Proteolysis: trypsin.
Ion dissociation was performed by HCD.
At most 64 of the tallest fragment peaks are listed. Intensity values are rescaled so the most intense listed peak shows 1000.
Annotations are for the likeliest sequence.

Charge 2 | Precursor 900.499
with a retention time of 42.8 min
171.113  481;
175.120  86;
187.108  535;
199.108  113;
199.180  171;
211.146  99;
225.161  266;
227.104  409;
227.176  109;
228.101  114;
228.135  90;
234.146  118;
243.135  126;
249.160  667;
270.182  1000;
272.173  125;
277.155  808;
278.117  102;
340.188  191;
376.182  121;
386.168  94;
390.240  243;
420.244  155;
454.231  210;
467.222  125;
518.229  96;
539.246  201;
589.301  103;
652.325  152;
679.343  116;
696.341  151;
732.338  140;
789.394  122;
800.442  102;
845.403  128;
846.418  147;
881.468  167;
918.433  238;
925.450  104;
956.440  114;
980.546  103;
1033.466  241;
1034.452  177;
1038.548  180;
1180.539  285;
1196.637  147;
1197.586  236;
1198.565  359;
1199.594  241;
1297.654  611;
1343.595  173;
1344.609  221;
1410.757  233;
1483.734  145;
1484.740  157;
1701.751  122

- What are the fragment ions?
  [(234.146, "y2"), (420.244, "y4"), (881.468, "y8"), (980.546, "y9"), (1196.637, "y11"), (1297.654, "y12"), (1410.757, "y13"), (277.155, "b2"), (390.240, "b3"), (249.160, "a2")]

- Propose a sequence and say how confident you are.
  YIILTDTVSNLFSVSK, high

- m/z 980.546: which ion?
  The identity of the m/z 980.546 peak is y9: the last 9 residues (VSNLFSVSK), charge 1+.

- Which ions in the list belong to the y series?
  y2, y4, y8, y9, y11, y12 and y13.

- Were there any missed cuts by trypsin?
  No, none.

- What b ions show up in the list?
  b2 and b3.